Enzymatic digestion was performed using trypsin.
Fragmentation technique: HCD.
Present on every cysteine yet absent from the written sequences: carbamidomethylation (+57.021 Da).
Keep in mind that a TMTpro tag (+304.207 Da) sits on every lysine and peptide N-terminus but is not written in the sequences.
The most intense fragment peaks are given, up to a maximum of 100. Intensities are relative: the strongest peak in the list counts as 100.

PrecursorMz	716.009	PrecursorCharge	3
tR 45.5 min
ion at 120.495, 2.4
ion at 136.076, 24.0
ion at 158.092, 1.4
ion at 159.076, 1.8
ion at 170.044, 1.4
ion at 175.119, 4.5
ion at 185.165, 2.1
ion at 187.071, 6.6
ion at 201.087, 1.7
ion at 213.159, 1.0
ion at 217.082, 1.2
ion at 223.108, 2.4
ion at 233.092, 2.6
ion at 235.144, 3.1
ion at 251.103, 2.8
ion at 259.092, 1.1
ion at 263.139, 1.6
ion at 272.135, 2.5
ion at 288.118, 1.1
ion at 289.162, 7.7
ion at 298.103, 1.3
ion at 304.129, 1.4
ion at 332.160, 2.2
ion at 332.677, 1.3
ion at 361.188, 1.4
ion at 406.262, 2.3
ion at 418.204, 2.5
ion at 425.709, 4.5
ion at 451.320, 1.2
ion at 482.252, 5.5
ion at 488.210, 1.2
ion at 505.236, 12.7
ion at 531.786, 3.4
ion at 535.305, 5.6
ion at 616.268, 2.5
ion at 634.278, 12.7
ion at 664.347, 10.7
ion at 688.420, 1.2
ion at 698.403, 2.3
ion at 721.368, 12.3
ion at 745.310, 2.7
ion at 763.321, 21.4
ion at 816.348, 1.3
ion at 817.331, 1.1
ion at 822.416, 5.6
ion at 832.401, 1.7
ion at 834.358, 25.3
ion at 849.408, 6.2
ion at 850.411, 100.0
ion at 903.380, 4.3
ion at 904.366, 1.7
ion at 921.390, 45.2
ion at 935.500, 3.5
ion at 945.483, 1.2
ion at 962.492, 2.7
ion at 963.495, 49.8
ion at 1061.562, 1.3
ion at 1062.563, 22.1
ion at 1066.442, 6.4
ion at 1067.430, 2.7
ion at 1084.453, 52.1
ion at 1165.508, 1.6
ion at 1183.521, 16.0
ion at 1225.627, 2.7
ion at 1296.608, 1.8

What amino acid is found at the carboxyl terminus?
Arginine (R).

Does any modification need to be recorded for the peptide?
No reportable modification.

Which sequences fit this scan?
{"TEEGEIVYSAEESENR": "99%"}

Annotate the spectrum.
136.076 = immonium Y, 158.092 = y1-NH3, 159.076 = int. SA, 175.119 = y1, 185.165 = int. IV-CO, 187.071 = int. EG, 201.087 = int. AE, 213.159 = int. IV, 217.082 = int. ES, 223.108 = int. YS-CO, 233.092 = int. YS-H2O, 235.144 = int. VY-CO, 251.103 = int. YS, 259.092 = int. EE, 263.139 = int. VY, 272.135 = y2-NH3, 288.118 = int. SAE, 289.162 = y2, 406.262 = b1, 418.204 = y3, 488.210 = y4-NH3, 505.236 = y4, 535.305 = b2, 616.268 = y5-H2O, 634.278 = y5, 664.347 = b3, 721.368 = b4, 745.310 = y6-H2O, 763.321 = y6, 816.348 = y7-H2O, 817.331 = y7-NH3, 822.416 = a5, 832.401 = b5-H2O, 834.358 = y7, 850.411 = b5, 903.380 = y8-H2O, 904.366 = y8-NH3, 921.390 = y8, 935.500 = a6, 945.483 = b6-H2O, 963.495 = b6, 1062.563 = b7, 1066.442 = y9-H2O, 1067.430 = y9-NH3, 1084.453 = y9, 1165.508 = y10-H2O, 1183.521 = y10, 1225.627 = b8, 1296.608 = y11